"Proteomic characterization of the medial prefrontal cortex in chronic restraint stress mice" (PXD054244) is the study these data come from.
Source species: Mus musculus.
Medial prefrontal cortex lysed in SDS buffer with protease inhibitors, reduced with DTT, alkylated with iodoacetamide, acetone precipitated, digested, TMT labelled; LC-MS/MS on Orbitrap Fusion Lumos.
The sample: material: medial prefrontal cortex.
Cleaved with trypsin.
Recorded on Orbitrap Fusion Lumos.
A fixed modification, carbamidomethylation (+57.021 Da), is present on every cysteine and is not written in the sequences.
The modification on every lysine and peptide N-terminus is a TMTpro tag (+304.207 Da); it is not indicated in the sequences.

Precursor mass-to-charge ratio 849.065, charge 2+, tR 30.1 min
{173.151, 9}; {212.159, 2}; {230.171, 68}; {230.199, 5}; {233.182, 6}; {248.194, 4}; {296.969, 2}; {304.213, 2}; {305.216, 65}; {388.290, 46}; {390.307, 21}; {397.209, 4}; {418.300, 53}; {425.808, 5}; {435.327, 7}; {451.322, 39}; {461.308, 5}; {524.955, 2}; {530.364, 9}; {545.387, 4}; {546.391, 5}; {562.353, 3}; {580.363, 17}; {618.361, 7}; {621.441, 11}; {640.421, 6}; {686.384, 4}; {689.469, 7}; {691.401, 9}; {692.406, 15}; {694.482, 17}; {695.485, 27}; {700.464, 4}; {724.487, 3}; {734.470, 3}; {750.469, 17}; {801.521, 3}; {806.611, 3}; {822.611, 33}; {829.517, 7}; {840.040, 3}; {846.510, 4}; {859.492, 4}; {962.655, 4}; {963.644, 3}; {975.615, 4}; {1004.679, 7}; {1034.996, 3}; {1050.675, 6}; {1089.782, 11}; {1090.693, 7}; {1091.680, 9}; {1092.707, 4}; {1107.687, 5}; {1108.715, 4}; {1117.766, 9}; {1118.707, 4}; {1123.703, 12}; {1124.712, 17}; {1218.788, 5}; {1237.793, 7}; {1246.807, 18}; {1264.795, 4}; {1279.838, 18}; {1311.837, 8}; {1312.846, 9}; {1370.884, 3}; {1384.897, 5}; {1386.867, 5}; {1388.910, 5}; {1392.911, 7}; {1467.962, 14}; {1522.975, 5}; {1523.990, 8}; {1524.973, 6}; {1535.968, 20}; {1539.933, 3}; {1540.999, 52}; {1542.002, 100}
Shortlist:
1. LKPGLEK | high
Intensity explained: 33%; Backbone bonds with an ion: 5 of 6; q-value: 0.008; Precursor neutral mass: 1696.115 Da
Assignments:
| m/z | ion |
|---|---|
| 305.216 | tag ion |
| 418.300 | b1 |
| 451.322 | y1 |
| 822.611 | a2 |
| 390.307 | a1 |
| 1279.838 | y6 |
| 1246.807 | b6 |
| 750.469 | y4 |
| 580.363 | y2 |
| 1117.766 | b5 |
| 1004.679 | b4 |
| 829.517 | y5-H2O |
| 640.421 | y6++ |
| 397.209 | int(PGLE) |
| 562.353 | y2-H2O |